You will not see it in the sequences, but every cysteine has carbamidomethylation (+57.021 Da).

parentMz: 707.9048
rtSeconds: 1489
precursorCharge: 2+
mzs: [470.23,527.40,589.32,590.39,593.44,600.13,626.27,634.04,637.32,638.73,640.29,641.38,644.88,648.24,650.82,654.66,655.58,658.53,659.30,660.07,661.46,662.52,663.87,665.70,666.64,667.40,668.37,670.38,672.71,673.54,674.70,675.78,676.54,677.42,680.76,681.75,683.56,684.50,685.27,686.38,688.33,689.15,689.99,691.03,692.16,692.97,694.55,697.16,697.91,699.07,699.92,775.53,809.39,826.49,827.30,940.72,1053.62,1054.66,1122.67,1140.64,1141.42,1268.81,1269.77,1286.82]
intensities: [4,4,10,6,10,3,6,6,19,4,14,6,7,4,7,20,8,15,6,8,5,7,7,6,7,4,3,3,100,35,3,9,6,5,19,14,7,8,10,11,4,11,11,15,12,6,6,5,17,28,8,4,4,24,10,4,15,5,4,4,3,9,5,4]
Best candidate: RLVTAVADNLSQK
Match confidence: 99%
Elemental formula: C60H107N19O20 | Theoretical neutral mass: 1413.7940 Da | Precursor mass error: +0.8 ppm | Bonds covered: 6 of 12 | Neutral mass: 1413.795 Da | Residues whose order the peaks leave open: R1-T4, A5-V6, A7-D8, N9-L10
Identified fragments:
470.23: b4
589.32: y5
640.29: b6
641.38: b6 iso1
686.38: y6-H2O
699.07: precursor-H2O²⁺
775.53: y7
809.39: b8-NH3
826.49: b8
827.30: b8 iso1
1053.62: b10
1054.66: b10 iso1
1122.67: b11-H2O
1140.64: b11
1268.81: b12
1269.77: b12 iso1

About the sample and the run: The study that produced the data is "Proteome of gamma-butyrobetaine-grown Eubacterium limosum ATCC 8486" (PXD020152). The sample material stems from Eubacterium limosum. The sample: strain: ATCC 8486; genome: CP019962.1; material: cells; treatment: gamma-butyrobetaine as growth substrate; dose: 50 mM; medium: defined anaerobic low salt medium. Digestion enzyme: trypsin. Instrument | Orbitrap Fusion. The fragment scans are low resolution (about ±0.5 m/z).